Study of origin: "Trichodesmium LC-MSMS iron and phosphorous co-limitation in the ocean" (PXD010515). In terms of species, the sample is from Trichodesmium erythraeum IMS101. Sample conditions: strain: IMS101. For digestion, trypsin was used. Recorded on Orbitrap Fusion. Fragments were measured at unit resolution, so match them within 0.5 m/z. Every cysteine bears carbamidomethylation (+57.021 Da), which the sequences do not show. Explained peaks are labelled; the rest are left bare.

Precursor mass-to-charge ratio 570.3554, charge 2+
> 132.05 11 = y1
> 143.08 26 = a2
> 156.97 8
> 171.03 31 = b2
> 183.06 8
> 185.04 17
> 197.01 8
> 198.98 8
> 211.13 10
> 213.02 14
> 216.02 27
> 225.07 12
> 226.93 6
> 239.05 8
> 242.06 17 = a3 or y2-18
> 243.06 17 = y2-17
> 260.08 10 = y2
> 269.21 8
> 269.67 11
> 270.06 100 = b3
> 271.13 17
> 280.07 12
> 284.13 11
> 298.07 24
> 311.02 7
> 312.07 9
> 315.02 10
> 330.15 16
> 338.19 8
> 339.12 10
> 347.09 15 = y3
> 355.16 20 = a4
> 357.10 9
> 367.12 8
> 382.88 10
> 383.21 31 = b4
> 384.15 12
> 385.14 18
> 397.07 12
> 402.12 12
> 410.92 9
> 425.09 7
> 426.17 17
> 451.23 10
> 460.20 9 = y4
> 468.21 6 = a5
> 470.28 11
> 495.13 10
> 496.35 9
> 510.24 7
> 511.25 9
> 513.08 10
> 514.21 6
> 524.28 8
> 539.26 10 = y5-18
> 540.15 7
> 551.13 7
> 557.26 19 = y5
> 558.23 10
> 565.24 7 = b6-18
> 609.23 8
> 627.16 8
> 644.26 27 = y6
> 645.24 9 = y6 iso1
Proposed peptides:
  GIVLISPLSQL - 99%
Chemical formula: C53H94N12O15 | Calculated mass: 1138.6962 Da | Explained intensity: 42% | Bonds covered: 9 of 10 | Protein match: glutathione gamma-glutamylcysteinyltransferase (Tery_2472, Q111Z2) | Organism: Trichodesmium erythraeum | Observed mass: 1138.696 Da | Order not shown by the fragments: G1-I2